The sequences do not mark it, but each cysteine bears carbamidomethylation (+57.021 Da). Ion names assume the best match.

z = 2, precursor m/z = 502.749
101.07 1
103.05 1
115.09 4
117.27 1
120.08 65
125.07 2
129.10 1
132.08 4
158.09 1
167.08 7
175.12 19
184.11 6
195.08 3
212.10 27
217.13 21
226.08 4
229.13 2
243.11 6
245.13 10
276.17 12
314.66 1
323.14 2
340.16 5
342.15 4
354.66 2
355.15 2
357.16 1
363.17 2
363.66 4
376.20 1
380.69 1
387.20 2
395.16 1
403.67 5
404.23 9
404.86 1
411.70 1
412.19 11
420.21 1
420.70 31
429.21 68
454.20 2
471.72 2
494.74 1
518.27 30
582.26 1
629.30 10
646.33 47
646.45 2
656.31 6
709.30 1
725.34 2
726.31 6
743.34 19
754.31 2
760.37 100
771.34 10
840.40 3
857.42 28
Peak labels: 101.07 = imm. Q, 120.08 = imm. F, 158.09 = y1-NH3, 175.12 = y1, 184.11 = internal PN-CO, 212.10 = internal PN, 217.13 = a2, 243.11 = internal NQ, 245.13 = b2, 276.17 = y2, 314.66 = y5-H2O^2, 340.16 = internal PNQ, 342.15 = b3-NH3, 380.69 = y6^2, 387.20 = y3-NH3, 404.23 = y3, 420.21 = y7-H2O^2, 420.70 = y7-NH3^2, 429.21 = y7^2, 454.20 = internal PNQN, 518.27 = y4, 582.26 = internal PNQNQ, 629.30 = y5-NH3, 646.33 = y5, 743.34 = y6-NH3, 760.37 = y6, 840.40 = y7-NH3, 857.42 = y7
Ranking:
  FPNQNQTR, probability 99%
PTMs: none
Monoisotopic mass: 1003.4835 Da
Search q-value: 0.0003
Species: Homo sapiens
Order not fixed by the main ion series: none

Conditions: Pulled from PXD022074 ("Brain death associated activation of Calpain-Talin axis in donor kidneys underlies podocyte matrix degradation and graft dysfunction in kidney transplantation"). Sample organism: Homo sapiens. Sample details: run type: fraction series; material: kidney cortex biopsy, pooled; fraction: gel slice 23. The sample was digested using trypsin. MS used: Q Exactive HF.